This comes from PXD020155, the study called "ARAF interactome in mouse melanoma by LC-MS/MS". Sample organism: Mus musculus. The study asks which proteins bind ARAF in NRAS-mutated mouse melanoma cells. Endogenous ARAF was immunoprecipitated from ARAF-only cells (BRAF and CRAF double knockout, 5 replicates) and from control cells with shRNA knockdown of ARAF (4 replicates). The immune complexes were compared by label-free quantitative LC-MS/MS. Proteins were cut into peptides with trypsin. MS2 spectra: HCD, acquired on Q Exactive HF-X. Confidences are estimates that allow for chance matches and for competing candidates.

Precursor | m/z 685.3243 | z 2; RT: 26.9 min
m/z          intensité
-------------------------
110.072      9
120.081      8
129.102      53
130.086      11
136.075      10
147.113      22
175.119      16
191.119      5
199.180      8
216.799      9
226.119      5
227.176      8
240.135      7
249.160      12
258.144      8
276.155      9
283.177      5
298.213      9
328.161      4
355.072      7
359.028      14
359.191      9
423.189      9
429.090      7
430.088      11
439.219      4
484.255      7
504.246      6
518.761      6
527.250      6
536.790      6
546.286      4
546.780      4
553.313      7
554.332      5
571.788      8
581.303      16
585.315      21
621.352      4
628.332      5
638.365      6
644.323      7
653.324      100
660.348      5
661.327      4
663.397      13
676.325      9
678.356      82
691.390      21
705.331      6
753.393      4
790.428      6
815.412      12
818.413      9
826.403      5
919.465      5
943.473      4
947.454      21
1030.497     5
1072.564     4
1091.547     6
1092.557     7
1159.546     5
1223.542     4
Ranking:
1. FADRSQLEM[Oxidation]EK, very strong, 99%
Modifications: oxidation on M9
Elemental formula: C57H92N16O21S
Precursor mass error: -0.2 ppm
Matched intensity: 41%
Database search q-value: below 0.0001
From protein: Protein phosphatase 1 regulatory subunit 12A (Ppp1r12a, Q9DBR7)
Residues: 973-983
Species: Mus musculus
Precursor neutral mass: 1368.634 Da
Order taken from the database: F1-D3, R4-Q6
Ions assigned:
imm F 120.081
y1-H2O+ 129.102
y1-NH3+ 130.086
y1+ 147.113
a2+ 191.119
y2-H2O+ 258.144
y2+ 276.155
y3-CH4SO+ 359.191
y3+ 423.189
y8++ 518.761
parent-CH4SO++ 653.324
parent-H2O++ 676.325
b6+ 705.331
b7+ 818.413
a8+ 919.465
b8+ 947.454
b9-CH4SO+ 1030.497
b10+ 1223.542
Likely co-fragmented peptide: LLAQQHPPPPDR/2 at m/z 684.87, with y1+ 175.119, b2+ 227.176, b3+ 298.213, y4+ 484.255, b5+ 554.332, y5+ 581.303, y6+ 678.356, b6+ 691.390, y7+ 815.412, y8+ 943.473